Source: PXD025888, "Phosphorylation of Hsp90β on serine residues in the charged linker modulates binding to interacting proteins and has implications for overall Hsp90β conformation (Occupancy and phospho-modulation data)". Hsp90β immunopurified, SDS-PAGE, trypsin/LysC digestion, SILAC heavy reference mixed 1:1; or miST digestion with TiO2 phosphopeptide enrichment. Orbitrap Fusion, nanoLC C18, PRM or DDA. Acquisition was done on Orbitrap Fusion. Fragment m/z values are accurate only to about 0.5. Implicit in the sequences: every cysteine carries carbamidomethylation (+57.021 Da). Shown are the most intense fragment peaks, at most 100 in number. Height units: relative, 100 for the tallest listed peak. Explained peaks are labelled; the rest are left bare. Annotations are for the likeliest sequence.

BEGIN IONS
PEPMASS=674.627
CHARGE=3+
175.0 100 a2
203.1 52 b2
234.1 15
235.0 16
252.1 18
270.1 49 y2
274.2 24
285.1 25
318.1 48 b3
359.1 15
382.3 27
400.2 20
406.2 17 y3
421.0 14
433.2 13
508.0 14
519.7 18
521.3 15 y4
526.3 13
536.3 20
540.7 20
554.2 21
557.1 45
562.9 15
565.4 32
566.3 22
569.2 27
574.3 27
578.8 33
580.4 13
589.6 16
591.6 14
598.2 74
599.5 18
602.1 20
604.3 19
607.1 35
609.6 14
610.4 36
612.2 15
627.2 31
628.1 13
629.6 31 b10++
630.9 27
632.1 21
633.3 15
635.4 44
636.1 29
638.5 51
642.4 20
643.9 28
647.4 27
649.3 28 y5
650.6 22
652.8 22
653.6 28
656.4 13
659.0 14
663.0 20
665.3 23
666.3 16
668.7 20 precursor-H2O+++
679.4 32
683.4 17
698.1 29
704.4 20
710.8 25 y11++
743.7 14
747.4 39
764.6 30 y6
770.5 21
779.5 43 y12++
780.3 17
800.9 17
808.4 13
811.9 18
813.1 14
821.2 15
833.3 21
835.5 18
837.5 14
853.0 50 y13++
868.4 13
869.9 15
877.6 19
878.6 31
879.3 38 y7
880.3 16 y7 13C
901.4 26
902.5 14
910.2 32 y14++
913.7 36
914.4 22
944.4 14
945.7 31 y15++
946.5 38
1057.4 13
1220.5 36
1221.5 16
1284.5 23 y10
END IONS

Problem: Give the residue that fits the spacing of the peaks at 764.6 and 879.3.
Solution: The gap is 114.7, which matches aspartate (D), residue mass 115.0.

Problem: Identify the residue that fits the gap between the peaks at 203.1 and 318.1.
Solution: The gap equals 115.0 and corresponds to aspartate (D), which has a residue mass of 115.0.

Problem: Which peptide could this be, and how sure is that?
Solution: MADFHK[Label:13C(6)15N(2)]EEM[Oxidation]DDQDK[Label:13C(6)15N(2)]DK[Label:13C(6)15N(2)], probability 99%

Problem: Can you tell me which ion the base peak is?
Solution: Identity of m/z 175.0: a2 - the first 2 residues (MA), charge 1+, minus CO.

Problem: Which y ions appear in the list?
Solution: y2, y3, y4, y5, y6, y7, y10, y11, y12, y13, y14 and y15.

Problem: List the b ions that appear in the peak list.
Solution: b2, b3 and b10.